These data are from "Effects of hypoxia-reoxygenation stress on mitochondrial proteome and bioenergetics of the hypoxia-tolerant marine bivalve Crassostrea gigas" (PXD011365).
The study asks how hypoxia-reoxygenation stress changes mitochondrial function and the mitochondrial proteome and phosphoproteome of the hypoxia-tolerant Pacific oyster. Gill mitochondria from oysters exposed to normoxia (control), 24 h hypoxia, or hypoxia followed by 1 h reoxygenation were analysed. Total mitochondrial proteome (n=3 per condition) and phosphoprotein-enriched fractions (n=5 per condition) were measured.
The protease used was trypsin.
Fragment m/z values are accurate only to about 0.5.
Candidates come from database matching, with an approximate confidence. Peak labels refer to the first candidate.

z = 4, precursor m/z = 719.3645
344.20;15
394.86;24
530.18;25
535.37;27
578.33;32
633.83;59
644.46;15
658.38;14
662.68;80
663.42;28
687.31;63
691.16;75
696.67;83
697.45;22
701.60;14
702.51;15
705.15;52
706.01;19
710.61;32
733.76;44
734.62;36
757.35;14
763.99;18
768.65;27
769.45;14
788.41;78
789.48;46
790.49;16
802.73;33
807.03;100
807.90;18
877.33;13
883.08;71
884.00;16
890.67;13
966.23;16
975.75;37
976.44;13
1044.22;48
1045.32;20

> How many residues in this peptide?
Its length is 28 residues.

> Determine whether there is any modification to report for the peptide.
No, there is none to report.

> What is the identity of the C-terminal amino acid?
R, that is, arginine.

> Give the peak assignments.
- 344.20: b3
- 394.86: y8++
- 535.37: y17+++
- 578.33: y6
- 691.16: y7
- 705.15: y15++ or b12++
- 733.76: y16++
- 768.65: y23+++
- 788.41: y8
- 789.48: y8 isotope
- 802.73: y17++
- 807.03: y24+++
- 883.08: y26+++
- 890.67: b17++
- 975.75: b19++
- 1044.22: b20++

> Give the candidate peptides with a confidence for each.
DLDLDMNKVNIHGGAVSIGHPIGMSGAR (confidence 99%)

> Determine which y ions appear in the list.
y6, y7, y8, y16, y17, y23, y24 and y26.

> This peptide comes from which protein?
acetyl-CoA C-acetyltransferase (CGI_10008443, K1QD23), residues 361 to 388.

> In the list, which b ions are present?
b3, b17, b19 and b20.

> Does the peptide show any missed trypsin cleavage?
Yes: after K8 (1 in all).